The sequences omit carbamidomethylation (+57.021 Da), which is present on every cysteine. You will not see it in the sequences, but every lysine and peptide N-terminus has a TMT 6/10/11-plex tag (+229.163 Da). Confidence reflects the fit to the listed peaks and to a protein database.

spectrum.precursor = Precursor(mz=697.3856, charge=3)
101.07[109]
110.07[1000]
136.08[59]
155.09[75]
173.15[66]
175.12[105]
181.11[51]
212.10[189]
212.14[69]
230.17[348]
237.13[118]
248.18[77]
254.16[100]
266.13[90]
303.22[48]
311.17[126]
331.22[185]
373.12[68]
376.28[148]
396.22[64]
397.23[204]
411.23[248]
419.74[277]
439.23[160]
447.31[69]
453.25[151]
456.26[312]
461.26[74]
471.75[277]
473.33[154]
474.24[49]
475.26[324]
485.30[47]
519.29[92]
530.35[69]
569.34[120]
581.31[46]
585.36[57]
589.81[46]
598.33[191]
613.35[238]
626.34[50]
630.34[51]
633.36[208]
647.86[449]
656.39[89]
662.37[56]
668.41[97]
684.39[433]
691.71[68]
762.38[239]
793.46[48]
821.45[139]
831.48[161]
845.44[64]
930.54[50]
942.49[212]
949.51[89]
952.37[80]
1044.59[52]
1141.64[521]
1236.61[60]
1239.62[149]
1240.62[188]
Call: TPGQAHQPNVYVLPPSR (99%)
PTMs: only the fixed ones; Monoisotopic mass: 2089.1272 Da; Matched intensity: 57%; Cleavages seen: 13 of 16; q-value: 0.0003
Fragment ions: 101.07 = imm. Q | 110.07 = imm. H | 136.08 = imm. Y | 175.12 = y1 | 212.10 = int. PN | 230.17 = intact tag | 266.13 = int. HQ | 303.22 = a1 | 311.17 = int. PNV | 331.22 = b1 | 411.23 = b6^2+ | 439.23 = y4-17 | 456.26 = y4 | 474.24 = int. PNVY | 475.26 = b7^2+ | 485.30 = b3 | 569.34 = y5 | 585.36 = a4 | 613.35 = b4 | 626.34 = y11-18^2+ | 630.34 = b10^2+ | 656.39 = a5 | 668.41 = y6 | 684.39 = b5 | 691.71 = parent-17^3+ | 793.46 = a6 | 821.45 = b6 | 831.48 = y7 | 930.54 = y8 | 949.51 = b7 | 1044.59 = y9 | 1141.64 = y10

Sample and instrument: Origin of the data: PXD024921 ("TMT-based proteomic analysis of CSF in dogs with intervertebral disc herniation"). The sample was sourced from Canis lupus familiaris. CSF proteins (35 µg) reduced, alkylated, acetone-precipitated, trypsin-digested, TMT 10-plex labelled with pooled internal standard (131); nano-LC on 50 cm PepMap C18, 120 min gradient, Q Exactive Plus positive DDA Top8. Sample conditions: material: cerebrospinal fluid; multiplexed groups: intervertebral disc herniation and healthy control, with pooled internal standard. Digest: trypsin. The instrument in this experiment was Q Exactive Plus.